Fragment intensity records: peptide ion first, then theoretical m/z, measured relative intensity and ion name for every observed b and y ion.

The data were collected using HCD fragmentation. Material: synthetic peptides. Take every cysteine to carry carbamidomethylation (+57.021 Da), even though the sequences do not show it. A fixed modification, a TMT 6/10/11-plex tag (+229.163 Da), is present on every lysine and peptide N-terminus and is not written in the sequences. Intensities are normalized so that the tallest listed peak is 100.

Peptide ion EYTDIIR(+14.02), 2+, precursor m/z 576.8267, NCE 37
189.135=80 (y1)
302.219=4 (y2)
359.213=23 (b1)
415.303=59 (y3)
522.276=9 (b2)
530.330=3 (y4)
623.324=6 (b3)
631.377=5 (y5)
738.351=100 (b4)
794.441=12 (y6)
851.435=31 (b5)
964.519=7 (b6)

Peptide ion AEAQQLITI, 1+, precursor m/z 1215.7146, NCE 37
233.150=2 (y2)
301.207=26 (b1)
430.250=60 (b2)
501.287=43 (b3)
629.346=68 (b4)
757.404=100 (b5)
870.488=43 (b6)
983.572=10 (b7)
1084.620=1 (b8)

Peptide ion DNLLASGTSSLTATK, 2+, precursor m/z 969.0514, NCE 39
345.197=63 (b1)
376.276=68 (y1)
459.240=100 (b2)
477.323=50 (y2)
548.361=37 (y3)
572.324=100 (b3)
649.408=36 (y4)
685.408=69 (b4)
756.445=36 (b5)
762.492=10 (y5)
843.477=10 (b6)
849.524=9 (y6)
900.499=6 (b7)
936.556=6 (y7)
1001.547=4 (b8)
1037.604=4 (y8)
1088.578=3 (b9)
1094.625=7 (y9)
1175.611=4 (b10)
1181.657=8 (y10)
1252.695=8 (y11)
1365.779=3 (y12)

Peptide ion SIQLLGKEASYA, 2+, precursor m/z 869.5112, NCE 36
253.118=5 (y2)
317.202=82 (b1)
430.286=56 (b2)
558.345=100 (b3)
599.900=29 (b7^2)
664.421=73 (b8^2)
671.429=70 (b4)
699.940=52 (b9^2)
743.456=59 (b10^2)
784.513=48 (b5)
824.987=24 (b11^2)
841.534=15 (b6)
897.488=11 (y6)
954.509=53 (y7)
1067.593=32 (y8)
1180.677=20 (y9)
1308.736=15 (y10)
1421.820=6 (y11)

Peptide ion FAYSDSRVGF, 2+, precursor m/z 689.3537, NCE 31
166.086=3 (y1)
223.108=5 (y2)
322.176=2 (y3)
377.239=15 (b1)
448.276=12 (b2)
478.277=1 (y4)
528.769=13 (b7^2)
565.309=100 (y5)
578.303=2 (b8^2)
606.814=3 (b9^2)
611.339=10 (b3)
698.371=7 (b4)
767.368=4 (y7)
813.398=67 (b5)
900.430=3 (b6)
930.432=6 (y8)
1001.469=12 (y9)